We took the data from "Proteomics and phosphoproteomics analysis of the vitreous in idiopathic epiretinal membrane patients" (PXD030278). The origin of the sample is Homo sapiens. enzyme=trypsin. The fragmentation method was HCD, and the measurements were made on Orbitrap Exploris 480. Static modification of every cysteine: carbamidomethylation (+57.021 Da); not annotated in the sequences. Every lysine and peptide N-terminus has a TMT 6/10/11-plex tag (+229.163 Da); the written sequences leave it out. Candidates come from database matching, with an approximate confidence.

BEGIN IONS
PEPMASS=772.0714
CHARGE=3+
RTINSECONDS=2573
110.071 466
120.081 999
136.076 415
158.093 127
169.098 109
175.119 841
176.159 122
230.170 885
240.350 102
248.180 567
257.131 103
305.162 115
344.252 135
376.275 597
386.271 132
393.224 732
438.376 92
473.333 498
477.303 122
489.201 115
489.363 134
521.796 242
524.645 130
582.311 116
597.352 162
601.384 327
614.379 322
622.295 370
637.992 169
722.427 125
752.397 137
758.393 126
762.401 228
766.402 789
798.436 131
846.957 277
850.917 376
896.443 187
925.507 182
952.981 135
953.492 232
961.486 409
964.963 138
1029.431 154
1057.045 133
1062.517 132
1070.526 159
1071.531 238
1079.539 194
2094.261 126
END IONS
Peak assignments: 175.119 = y1, 393.224 = y3, 622.295 = y5, 850.917 = y15^2+, 964.963 = y17^2+, 386.271 = b1, 614.379 = b3, 521.796 = b7^2+, 846.957 = b13^2+, 961.486 = b15^2+, 158.093 = y1-NH3, 305.162 = y2-NH3, 1029.431 = y9-NH3, 597.352 = b3-NH3, 952.981 = b15-NH3^2+, 766.402 = parent-NH3^3+, 120.081 = imm F, 230.170 = tag ion
Peptide matches:
1) RIDLSNNLISSIDNDAFR + a sodium ion in place of a proton (+21.982 Da) (site open) (40%)
Measured neutral mass: 2313.192 Da